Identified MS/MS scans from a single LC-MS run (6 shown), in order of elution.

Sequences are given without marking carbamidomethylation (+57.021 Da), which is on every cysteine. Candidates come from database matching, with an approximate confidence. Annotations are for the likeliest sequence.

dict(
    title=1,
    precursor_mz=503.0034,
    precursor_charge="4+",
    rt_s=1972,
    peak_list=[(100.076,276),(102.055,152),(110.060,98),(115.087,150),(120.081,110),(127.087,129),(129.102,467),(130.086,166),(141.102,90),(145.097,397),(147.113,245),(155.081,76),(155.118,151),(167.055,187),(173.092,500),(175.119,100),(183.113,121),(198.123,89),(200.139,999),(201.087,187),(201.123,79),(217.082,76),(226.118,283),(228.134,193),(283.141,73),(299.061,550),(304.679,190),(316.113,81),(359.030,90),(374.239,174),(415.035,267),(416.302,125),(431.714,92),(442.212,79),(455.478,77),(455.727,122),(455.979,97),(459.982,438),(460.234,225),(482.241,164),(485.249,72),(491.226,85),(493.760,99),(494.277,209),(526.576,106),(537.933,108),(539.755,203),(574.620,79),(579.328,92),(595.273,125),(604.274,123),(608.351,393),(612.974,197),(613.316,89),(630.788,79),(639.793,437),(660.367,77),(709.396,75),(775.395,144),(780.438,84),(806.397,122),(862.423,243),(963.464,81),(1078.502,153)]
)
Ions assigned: {"147.113": "y1 +K", "374.239": "y4 +GGI", "608.351": "y6 +PH", "304.679": "y6++", "709.396": "y7 +T", "780.438": "y8 +A", "806.397": "y16++", "537.933": "y16+++", "612.974": "y18+++ +PQ", "459.982": "y18++++", "173.092": "b2 +AT", "129.102": "y1-H2O", "130.086": "y1-NH3", "494.277": "y5-NH3", "155.081": "b2-H2O", "145.097": "a2", "228.134": "int(GGI)", "283.141": "int(PQG)", "102.055": "immonium E", "460.234": "y18++++ isotope"}
Peptide matches: {"ATPQGLDKEDSSATPHGGIK": "90%"}
Precursor error: -0.8 ppm | Matched intensity: 39%

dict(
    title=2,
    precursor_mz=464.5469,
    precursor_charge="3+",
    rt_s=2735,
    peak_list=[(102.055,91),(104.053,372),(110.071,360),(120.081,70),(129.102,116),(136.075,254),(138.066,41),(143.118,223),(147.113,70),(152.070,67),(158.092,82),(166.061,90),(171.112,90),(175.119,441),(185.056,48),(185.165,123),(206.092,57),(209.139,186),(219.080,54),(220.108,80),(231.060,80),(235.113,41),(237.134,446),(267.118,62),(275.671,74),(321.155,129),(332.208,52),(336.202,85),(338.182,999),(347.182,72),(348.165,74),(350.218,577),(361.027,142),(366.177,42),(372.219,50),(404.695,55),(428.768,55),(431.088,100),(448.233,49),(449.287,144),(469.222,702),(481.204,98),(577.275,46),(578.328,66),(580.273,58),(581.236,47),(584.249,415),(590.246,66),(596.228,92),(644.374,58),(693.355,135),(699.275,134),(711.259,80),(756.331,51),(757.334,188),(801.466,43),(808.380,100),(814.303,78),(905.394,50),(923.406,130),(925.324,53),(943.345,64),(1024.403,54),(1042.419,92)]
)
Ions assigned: {"175.119": "y1 +R", "338.182": "y2 +Y", "469.222": "y3 +M", "235.113": "y3++", "584.249": "y4 +D", "699.275": "y5 +D", "814.303": "y6 +D", "943.345": "y7 +E", "1042.419": "y8 +V", "350.218": "b3 +LVH", "449.287": "b4 +V", "578.328": "b5 +E", "693.355": "b6 +D", "347.182": "b6++", "808.380": "b7 +D", "404.695": "b7++", "923.406": "b8 +D", "158.092": "y1-NH3", "321.155": "y2-NH3", "1024.403": "y8-H2O", "581.236": "y9-H2O++", "332.208": "b3-H2O", "905.394": "b8-H2O", "185.165": "a2", "209.139": "int(VH-CO)", "231.060": "int(DD)", "237.134": "int(VH)", "336.202": "int(VHV)", "348.165": "int(HVE-H2O)", "366.177": "int(HVE)", "481.204": "int(HVED)", "102.055": "immonium E", "104.053": "immonium M", "110.071": "immonium H", "136.075": "immonium Y"}
Peptide matches: {"LVHVEDDDMYR": "99%"}
Precursor error: +0.1 ppm | Matched intensity: 75%

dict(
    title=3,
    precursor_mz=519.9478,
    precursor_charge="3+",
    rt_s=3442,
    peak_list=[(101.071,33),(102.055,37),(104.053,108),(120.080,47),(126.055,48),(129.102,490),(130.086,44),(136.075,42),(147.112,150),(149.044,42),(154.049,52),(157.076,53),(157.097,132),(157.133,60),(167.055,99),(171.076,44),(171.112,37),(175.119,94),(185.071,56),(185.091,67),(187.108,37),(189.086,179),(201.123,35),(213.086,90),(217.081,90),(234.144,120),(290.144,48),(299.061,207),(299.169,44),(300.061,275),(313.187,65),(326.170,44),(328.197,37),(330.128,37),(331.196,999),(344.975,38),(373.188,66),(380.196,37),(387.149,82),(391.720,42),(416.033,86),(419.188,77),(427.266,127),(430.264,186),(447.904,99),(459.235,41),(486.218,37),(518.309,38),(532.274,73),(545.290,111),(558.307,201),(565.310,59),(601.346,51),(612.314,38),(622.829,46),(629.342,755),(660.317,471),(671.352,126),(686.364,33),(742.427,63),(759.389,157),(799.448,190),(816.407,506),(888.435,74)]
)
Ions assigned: {"147.112": "y1 +K", "234.144": "y2 +S", "331.196": "y3 +P", "430.264": "y4 +V", "545.290": "y5 +D", "660.317": "y6 +D", "759.389": "y7 +V", "380.196": "y7++", "816.407": "y8 +G", "328.197": "b3 +KQA", "427.266": "b4 +V", "558.307": "b5 +M", "629.342": "b6 +A", "742.427": "b7 +I", "799.448": "b8 +G", "129.102": "y1-H2O", "130.086": "y1-NH3", "313.187": "y3-H2O", "157.097": "y3-H2O++", "120.080": "b2-H2O++", "612.314": "b6-NH3", "601.346": "a6", "171.112": "int(AV)", "185.091": "int(PS)", "299.169": "int(QAV)", "330.128": "int(VDD)", "373.188": "int(AVMA)", "387.149": "int(GVDD)", "101.071": "immonium Q", "104.053": "immonium M"}
Peptide matches: {"KQAVMAIGVDDVPSK": "99%"}
Precursor error: -1.1 ppm | Matched intensity: 69% | Protein match: D-3-phosphoglycerate dehydrogenase (AXG93_1333s1150, A0A176WQX5)

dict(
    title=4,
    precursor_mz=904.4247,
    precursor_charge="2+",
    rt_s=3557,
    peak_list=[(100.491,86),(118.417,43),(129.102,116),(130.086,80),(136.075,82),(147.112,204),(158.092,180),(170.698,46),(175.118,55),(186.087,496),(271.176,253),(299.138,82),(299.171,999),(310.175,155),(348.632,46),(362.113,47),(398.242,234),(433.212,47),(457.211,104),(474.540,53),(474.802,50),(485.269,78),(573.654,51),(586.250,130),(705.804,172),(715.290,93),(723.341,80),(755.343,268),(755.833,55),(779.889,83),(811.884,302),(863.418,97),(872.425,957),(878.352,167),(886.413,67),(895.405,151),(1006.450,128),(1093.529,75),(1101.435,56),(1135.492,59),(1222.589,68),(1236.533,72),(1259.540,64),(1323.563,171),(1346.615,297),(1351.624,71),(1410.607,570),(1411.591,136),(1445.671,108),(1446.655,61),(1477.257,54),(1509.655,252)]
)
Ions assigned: {"147.112": "y1 +K", "310.175": "y2 +Y", "457.211": "y3 +M[+15.9949]", "586.250": "y4 +E", "715.290": "y5 +E", "878.352": "y6 +Y", "1006.450": "y7 +K", "1135.492": "y8 +E", "1236.533": "y9 +T", "1323.563": "y10 +S", "1410.607": "y11 +S", "705.804": "y11++", "1509.655": "y12 +V", "755.343": "y12++", "811.884": "y13++ +L", "186.087": "b2 +NA", "299.171": "b3 +L", "398.242": "b4 +V", "485.269": "b5 +S", "1222.589": "b11", "1351.624": "b12 +E", "129.102": "y1-H2O", "130.086": "y1-NH3", "1445.671": "y12-CH4SO", "723.341": "y12-CH4SO++", "158.092": "a2", "271.176": "a3", "872.425": "precursor-CH4SO++", "895.405": "precursor-H2O++", "136.075": "immonium Y"}
Peptide matches: {"NALVSSTEKYEEM[+15.9949]YK": "99%"}
Precursor error: +0.1 ppm | Matched intensity: 80%

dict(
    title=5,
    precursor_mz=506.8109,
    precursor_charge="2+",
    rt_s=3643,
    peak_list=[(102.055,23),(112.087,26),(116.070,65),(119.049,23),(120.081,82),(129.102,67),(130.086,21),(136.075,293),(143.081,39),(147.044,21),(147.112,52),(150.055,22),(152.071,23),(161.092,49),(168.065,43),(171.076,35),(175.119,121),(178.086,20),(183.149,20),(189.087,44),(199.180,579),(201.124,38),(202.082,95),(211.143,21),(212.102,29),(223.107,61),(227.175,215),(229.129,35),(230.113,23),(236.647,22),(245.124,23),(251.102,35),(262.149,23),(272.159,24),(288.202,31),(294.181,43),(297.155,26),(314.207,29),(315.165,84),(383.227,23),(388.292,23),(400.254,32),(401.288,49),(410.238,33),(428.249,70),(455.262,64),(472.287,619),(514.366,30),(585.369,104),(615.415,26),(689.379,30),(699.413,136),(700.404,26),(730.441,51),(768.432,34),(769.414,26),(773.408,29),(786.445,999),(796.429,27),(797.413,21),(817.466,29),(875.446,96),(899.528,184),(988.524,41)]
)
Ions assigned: {"175.119": "y1 +R", "262.149": "y2 +S", "472.287": "y4 +PI", "236.647": "y4++", "585.369": "y5 +I", "699.413": "y6 +N", "786.445": "y7 +S", "899.528": "y8 +L", "227.175": "b2 +IL", "314.207": "b3 +S", "428.249": "b4 +N", "245.124": "y2-NH3", "455.262": "y4-NH3", "768.432": "y7-H2O", "769.414": "y7-NH3", "410.238": "b4-H2O", "199.180": "a2", "400.254": "a4", "183.149": "int(IP-CO)", "201.124": "int(LS)", "202.082": "int(SN)", "211.143": "int(IP)", "297.155": "int(LSN-H2O)", "315.165": "int(LSN)", "112.087": "immonium R-NH3"}
Peptide matches: {"ILSNIPISR": "99%"}
Precursor error: -0.4 ppm | Matched intensity: 68%
Another precursor seems to contribute: STASALLGEGEDLKK (3+, m/z 506.94): y1 147.112, b2 189.087, y3 388.292, y6 689.379, y8 875.446, y9 988.524

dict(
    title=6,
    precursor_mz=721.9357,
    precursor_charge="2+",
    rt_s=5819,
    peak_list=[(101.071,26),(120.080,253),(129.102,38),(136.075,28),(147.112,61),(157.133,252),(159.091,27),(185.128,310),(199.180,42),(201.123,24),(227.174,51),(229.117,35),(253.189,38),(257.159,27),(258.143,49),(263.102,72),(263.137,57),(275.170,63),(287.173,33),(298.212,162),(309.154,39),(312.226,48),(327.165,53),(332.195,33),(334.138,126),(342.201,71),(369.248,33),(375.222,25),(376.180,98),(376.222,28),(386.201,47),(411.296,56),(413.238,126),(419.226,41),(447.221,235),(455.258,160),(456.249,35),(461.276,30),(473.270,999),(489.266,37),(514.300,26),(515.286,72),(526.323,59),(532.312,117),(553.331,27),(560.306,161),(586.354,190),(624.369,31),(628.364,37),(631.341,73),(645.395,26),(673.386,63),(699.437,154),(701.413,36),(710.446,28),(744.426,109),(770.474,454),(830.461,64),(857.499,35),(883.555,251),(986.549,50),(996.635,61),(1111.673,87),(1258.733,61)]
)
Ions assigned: {"147.112": "y1 +K", "275.170": "y2 +Q", "473.270": "y4 +PT", "586.354": "y5 +I", "699.437": "y6 +L", "770.474": "y7 +A", "883.555": "y8 +I", "996.635": "y9 +L", "1111.673": "y10 +D", "1258.733": "y11 +F", "185.128": "b2 +LA", "332.195": "b3 +F", "447.221": "b4 +D", "560.306": "b5 +L", "673.386": "b6 +I", "744.426": "b7 +A", "129.102": "y1-H2O", "257.159": "y2-H2O", "258.143": "y2-NH3", "455.258": "y4-H2O", "157.133": "a2", "419.226": "a4", "532.312": "a5", "645.395": "a6", "199.180": "int(LI-CO)", "201.123": "int(DL-CO)", "227.174": "int(LI)", "229.117": "int(DL)", "263.102": "int(FD)", "298.212": "int(LIA)", "309.154": "int(PTQ-H2O)", "327.165": "int(PTQ)", "334.138": "int(AFD)", "342.201": "int(DLI)", "411.296": "int(LIAL)", "413.238": "int(DLIA)", "489.266": "int(FDLI)", "101.071": "immonium Q", "120.080": "immonium F"}
Peptide matches: {"LAFDLIALIPTQK": "99%"}
Precursor error: +1.7 ppm | Matched intensity: 83%

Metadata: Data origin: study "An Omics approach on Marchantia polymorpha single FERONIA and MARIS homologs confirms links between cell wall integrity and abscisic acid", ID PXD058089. Species: Marchantia polymorpha. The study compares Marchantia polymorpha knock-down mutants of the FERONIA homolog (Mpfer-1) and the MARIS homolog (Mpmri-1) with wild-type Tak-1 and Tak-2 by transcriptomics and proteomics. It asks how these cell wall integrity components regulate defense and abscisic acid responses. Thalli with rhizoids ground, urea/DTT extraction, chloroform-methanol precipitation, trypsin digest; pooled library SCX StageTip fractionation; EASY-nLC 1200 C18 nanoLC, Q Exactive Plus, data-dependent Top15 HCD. Conditions of this sample: run type: fraction series; material: thallus with rhizoids; pooled conditions: Tak-1, Tak-2, Mpfer-1, Mpmri-1; extract: strong cation exchange fractionation; fraction: SCX fraction 7. The digestion used trypsin. These are HCD spectra acquired on Q Exactive Plus.